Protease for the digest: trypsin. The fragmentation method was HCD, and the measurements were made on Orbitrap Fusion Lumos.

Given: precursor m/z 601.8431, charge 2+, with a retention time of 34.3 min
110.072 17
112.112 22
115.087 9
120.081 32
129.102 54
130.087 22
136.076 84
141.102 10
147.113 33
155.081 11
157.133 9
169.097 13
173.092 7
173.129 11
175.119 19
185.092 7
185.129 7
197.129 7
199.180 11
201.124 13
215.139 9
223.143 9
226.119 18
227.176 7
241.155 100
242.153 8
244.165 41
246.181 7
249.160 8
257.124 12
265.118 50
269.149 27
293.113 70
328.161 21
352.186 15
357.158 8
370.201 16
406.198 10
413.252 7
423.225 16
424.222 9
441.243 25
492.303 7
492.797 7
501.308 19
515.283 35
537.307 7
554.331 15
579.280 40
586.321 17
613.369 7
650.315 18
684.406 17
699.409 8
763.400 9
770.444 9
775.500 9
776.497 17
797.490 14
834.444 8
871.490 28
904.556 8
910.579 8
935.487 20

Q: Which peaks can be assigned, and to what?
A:
* 147.113 = y1
* 244.165 = y2
* 613.369 = y6
* 684.406 = y7
* 797.490 = y8
* 910.579 = y9
* 293.113 = b2
* 406.198 = b3
* 129.102 = y1-H2O
* 130.087 = y1-NH3
* 265.118 = a2
* 257.124 = AAN internal
* 328.161 = AANA internal
* 136.076 = immonium Y

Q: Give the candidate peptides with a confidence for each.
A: YEILAANAIPK
Match confidence: 99%
Also possible: none close

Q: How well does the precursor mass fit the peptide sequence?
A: Theory gives m/z 601.8426; the error is then +0.8 ppm.